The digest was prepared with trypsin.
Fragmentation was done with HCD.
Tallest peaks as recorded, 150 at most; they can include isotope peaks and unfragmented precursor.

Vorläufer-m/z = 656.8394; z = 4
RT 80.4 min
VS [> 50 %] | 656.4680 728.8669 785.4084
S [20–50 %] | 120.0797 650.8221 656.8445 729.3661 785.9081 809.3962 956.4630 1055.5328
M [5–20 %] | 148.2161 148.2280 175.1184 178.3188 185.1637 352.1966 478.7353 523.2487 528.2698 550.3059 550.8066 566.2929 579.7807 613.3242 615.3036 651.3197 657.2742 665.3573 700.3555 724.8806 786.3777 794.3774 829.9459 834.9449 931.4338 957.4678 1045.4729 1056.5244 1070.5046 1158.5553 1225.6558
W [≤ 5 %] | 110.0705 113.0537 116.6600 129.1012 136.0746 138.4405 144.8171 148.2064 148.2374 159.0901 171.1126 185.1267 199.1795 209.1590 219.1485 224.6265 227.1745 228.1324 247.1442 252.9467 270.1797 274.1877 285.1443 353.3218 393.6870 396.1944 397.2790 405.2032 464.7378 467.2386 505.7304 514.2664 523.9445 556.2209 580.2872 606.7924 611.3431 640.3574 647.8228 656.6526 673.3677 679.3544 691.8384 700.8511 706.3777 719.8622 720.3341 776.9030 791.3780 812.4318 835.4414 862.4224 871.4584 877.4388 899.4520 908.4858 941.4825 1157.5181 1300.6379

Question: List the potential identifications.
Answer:
1. TLHPMTQFVIGVAALNHDSQFAAR (prob. 99%)

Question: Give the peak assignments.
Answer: 175.12 (y1); 679.35 (y6); 794.38 (y7); 931.43 (y8); 1045.47 (y9); 523.25 (y9²⁺); 1158.56 (y10); 579.78 (y10²⁺); 615.30 (y11²⁺); 1300.64 (y12); 650.82 (y12²⁺); 700.36 (y13²⁺); 467.24 (y13³⁺); 728.87 (y14²⁺); 785.41 (y15²⁺); 523.94 (y15³⁺); 834.94 (y16²⁺); 908.49 (y17²⁺); 352.20 (b3); 809.40 (b7); 405.20 (b7²⁺); 956.46 (b8); 478.74 (b8²⁺); 1055.53 (b9); 528.27 (b9²⁺); 613.32 (b11²⁺); 606.79 (y11-NH3²⁺); 691.84 (y13-NH3²⁺); 719.86 (y14-H2O²⁺); 776.90 (y15-NH3²⁺); 791.38 (b7-H2O); 396.19 (b7-H2O²⁺); 724.88 (b14-H2O²⁺); 171.11 (internal IG); 185.13 (internal AL); 219.15 (internal FV-CO); 228.13 (internal LN); 247.14 (internal FV); 270.18 (internal VIG); 110.07 (imm H); 120.08 (imm F); 580.29 (y10²⁺ M+1); 651.32 (y12²⁺ M+1); 700.85 (y13²⁺ M+1); 729.37 (y14²⁺ M+1); 785.91 (y15²⁺ M+1); 835.44 (y16²⁺ M+1); 957.47 (b8 M+1)

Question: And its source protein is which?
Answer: Citrate synthase (Rt10032_c14g5204, A0A511KLD1, Rhodotorula toruloides), residues 152 to 175; number of other genes with the same peptide: 2.

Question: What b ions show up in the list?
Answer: b3, b7, b8, b9 and b11.